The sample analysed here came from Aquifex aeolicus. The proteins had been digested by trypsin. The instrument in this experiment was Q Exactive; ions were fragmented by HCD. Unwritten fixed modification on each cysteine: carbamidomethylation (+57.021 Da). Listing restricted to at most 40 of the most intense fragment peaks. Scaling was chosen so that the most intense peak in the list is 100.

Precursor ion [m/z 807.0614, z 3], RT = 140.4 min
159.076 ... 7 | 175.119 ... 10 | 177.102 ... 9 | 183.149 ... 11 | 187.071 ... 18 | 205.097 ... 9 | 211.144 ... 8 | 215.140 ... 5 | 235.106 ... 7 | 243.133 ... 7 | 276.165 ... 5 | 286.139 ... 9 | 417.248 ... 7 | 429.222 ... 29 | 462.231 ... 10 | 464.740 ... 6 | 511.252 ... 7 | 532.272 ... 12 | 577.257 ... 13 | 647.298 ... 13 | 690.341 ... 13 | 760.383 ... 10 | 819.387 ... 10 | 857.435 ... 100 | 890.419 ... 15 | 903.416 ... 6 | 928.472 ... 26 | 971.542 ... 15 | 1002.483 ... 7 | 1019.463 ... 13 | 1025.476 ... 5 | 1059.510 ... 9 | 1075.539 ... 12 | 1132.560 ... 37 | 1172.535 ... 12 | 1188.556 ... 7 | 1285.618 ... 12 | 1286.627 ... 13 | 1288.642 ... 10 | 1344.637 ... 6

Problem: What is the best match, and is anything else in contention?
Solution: GEVPLANDTSFGVGFAPLDDLER
Match probability: 0.99
Competing matches: none

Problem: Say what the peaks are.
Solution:
| m/z | ion |
|---|---|
| 159.076 | a2 |
| 175.119 | y1 |
| 177.102 | int FG-CO |
| 183.149 | int PL-CO |
| 187.071 | b2 |
| 205.097 | int FG |
| 211.144 | int PL |
| 215.140 | int LE-CO |
| 235.106 | int SF |
| 243.133 | int LE |
| 286.139 | b3 |
| 417.248 | y3 |
| 429.222 | y7^2 |
| 464.740 | y8^2 |
| 511.252 | int PLAND |
| 532.272 | y4 |
| 647.298 | y5 |
| 760.383 | y6 |
| 857.435 | y7 |
| 928.472 | y8 |
| 1075.539 | y9 |
| 1132.560 | y10 |
| 1188.556 | b12 |
| 1288.642 | y12 |
| 1344.637 | b14 |

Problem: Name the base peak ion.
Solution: What appears at m/z 857.435 is y7, namely the last 7 residues (PLDDLER), charge 1+.

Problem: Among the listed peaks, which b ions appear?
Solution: b2, b3, b12 and b14.